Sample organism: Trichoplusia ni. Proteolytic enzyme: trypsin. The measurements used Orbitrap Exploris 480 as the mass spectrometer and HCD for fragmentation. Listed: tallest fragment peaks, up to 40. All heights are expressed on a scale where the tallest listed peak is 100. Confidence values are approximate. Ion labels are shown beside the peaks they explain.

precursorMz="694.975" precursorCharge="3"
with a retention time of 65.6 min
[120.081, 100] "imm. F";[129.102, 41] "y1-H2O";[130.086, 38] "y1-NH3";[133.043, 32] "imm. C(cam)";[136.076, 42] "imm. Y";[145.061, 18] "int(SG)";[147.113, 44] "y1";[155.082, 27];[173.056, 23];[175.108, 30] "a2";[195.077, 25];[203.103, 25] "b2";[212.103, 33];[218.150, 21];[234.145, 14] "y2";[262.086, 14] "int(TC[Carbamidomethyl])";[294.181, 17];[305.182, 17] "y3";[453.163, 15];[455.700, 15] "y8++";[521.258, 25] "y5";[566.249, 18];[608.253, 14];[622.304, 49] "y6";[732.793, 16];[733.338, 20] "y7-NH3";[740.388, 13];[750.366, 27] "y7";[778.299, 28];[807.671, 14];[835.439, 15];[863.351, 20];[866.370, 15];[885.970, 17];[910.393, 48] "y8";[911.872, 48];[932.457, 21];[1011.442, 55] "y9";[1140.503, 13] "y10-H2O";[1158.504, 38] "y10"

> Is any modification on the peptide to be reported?
Yes, the peptide carries carbamidomethylation on C5 and carbamidomethylation on C12.

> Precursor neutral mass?
Neutral mass = 3 × (m/z − 1.00728) = 2081.903 Da.

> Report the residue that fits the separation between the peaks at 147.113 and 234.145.
The two peaks differ by 87.032; this matches serine (S), residue mass 87.032.

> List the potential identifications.
  TTYGC[Carbamidomethyl]VSGVFTC[Carbamidomethyl]QTTDASK [99%]

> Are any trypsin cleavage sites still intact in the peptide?
No missed sites.